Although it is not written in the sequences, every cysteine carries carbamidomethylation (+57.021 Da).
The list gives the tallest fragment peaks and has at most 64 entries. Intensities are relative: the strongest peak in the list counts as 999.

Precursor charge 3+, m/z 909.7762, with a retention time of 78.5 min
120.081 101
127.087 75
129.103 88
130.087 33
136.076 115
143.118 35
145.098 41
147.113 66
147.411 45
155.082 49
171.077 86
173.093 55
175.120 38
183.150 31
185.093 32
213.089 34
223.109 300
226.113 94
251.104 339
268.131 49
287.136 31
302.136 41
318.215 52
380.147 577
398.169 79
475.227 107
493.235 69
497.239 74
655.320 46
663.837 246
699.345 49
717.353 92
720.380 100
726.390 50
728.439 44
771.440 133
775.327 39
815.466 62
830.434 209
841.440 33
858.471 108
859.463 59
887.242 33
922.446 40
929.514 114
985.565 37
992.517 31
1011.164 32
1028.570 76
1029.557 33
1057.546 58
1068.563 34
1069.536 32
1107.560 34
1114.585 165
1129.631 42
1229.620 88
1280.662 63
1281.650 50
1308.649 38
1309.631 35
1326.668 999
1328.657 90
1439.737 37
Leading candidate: TAEECLAYFGVNENTGLSPEQVK[Carbamyl]K (less likely)
Observed mass: 2726.307 Da
What each peak is: F immonium = 120.08 | y1-H2O = 129.10 | y1-NH3 = 130.09 | Y immonium = 136.08 | a2 = 145.10 | y1 = 147.11 | b2-H2O = 155.08 | b2 = 173.09 | b3 = 302.14 | y2 = 318.22 | y6 = 771.44 | b7 = 775.33 | y7-NH3 = 841.44 | y7 = 858.47 | y9 = 1028.57 | y10 = 1129.63

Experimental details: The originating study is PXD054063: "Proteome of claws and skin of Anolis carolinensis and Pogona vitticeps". The study covers Anolis carolinensis and Pogona vitticeps. The study tests whether genes linked to claws (hair keratin homologs and epidermal differentiation complex genes EDYM1 and EDCCs) are expressed as proteins in lizard claws. Claws or claw-bearing toes and skin of the green anole and bearded dragon were compared by shotgun proteomics. Sample conditions: material: back skin. The digestion used trypsin. The fragmentation method was HCD, and the measurements were made on Orbitrap Exploris 480.